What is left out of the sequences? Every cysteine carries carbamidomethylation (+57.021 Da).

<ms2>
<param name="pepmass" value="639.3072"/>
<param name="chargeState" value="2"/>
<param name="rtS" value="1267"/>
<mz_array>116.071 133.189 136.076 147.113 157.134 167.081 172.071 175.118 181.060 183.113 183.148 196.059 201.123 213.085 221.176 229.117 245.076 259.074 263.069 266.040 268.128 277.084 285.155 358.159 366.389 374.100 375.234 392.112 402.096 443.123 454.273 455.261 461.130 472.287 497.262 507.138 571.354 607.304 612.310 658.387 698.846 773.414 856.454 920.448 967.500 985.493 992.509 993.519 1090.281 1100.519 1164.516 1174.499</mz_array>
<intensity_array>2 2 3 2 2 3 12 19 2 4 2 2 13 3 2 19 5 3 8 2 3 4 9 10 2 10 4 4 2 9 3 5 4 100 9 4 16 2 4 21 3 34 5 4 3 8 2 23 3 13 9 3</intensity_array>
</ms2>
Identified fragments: 175.118 (y1) | 375.234 (y3) | 472.287 (y4) | 571.354 (y5) | 658.387 (y6) | 773.414 (y7) | 920.448 (y8) | 1164.516 (y10) | 229.117 (b2) | 358.159 (b3) | 454.273 (y4-H2O) | 455.261 (y4-NH3) | 856.454 (y8-CH4SO) | 985.493 (y9-CH4SO) | 1100.519 (y10-CH4SO) | 201.123 (a2) | 607.304 (precursor-CH4SO(2+)) | 245.076 (int DE) | 259.074 (int EM(ox)-H2O) | 263.069 (int M(ox)D) | 277.084 (int EM(ox)) | 374.100 (int DEM(ox)-H2O) | 392.112 (int DEM(ox)) | 507.138 (int DEM(ox)D)
Call: IDEM(ox)DSVPTVR [0.99]
Modified residues: oxidation on M4
Explained intensity: 73%
Bond coverage: 9 of 10
Source protein: Vascular cell adhesion protein 1 (VCAM1, P19320)
Protein positions: 201-211
Observed mass: 1276.600 Da
Residues the ladder does not order: T9-V10

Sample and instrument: This sample is of Homo sapiens origin. Sample details: material: urine; clinical group: healthy; extract: protein fraction (ultrafiltration retentate, digested); fraction: fraction 3-5; method: LC-MS/MS, Q Exactive. Spectra were acquired by HCD fragmentation.